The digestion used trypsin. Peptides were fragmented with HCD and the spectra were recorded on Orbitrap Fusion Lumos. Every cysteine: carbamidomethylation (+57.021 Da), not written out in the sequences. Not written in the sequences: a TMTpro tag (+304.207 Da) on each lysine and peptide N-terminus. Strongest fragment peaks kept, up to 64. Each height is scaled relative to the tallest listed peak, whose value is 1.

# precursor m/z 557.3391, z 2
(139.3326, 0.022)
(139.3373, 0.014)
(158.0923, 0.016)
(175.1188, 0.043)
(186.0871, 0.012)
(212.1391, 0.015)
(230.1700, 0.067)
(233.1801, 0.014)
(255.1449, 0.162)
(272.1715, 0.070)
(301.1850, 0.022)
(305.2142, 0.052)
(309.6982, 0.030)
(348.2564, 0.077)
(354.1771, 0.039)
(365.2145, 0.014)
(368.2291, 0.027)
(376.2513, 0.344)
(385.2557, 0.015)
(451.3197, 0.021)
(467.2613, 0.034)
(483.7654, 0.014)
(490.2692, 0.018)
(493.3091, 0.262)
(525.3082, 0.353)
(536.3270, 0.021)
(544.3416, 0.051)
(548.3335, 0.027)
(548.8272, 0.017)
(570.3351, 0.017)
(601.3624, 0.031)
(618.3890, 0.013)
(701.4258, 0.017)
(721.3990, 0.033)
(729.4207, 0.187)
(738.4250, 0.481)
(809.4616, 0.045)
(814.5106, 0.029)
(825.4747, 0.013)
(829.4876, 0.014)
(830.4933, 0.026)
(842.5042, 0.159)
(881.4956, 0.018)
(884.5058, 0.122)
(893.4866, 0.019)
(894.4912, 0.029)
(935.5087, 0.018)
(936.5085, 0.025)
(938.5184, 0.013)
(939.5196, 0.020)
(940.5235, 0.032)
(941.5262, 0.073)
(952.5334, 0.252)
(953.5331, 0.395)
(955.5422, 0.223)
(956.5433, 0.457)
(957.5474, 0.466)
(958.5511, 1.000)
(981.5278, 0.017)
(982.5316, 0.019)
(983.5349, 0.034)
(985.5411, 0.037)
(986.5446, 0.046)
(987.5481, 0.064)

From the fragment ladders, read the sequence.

The neutral mass is 1112.664 Da for the 2+ precursor at m/z 557.3391.

Reading the y ions from the C-terminus, with water plus a proton (19.018) as the start:
y1 175.1188: +156.1010 = R
y2 272.1715: +97.0527 = P
y3 385.2557: +113.0842 = L/I
y5 570.3351: +185.0794 = a gap that could be A + N, or G + Q
y7 738.4250: +168.0899 = a gap that could be A + P
What is left from the last y ion to MH+: 375.25 = A with the terminal +304.21

b series, read from the N-terminus, starting from a proton (1.007):
b1 376.2513: +375.2440 = A with the terminal +304.21
b3 544.3416: +168.0903 = a gap that could be A + P
b4 601.3624: +57.0208 = G
b5 729.4207: +128.0583 = Q
b6 842.5042: +113.0835 = L/I
The whole peptide (MH+ - H2O) lies 253.16 above the last b ion, matching a gap that could be P + R

These singly charged ions give only part of the sequence: A(168.0903 Da)GQLPR. Leu and Ile weigh the same, so both are written L.

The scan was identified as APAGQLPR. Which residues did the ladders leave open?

- PA: calculated 168.090, observed 168.0903
Whole peptide: calculated 1112.663 Da, measured 1112.664.

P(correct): 0.99
Peaks accounted for:
mz,ion
175.1188,y1 +R
272.1715,y2 +P
385.2557,y3 +L
570.3351,y5 +GQ
738.4250,y7 +PA
376.2513,b1 +A
544.3416,b3 +PA
601.3624,b4 +G
729.4207,b5 +Q
842.5042,b6 +L
158.0923,y1-NH3
255.1449,y2-NH3
368.2291,y3-NH3
721.3990,y7-NH3
825.4747,b6-NH3
348.2564,a1
701.4258,a5
814.5106,a6
548.3335,precursor-H2O++
548.8272,precursor-NH3++
354.1771,int(PAGQ)
467.2613,int(PAGQL)
305.2142,whole tag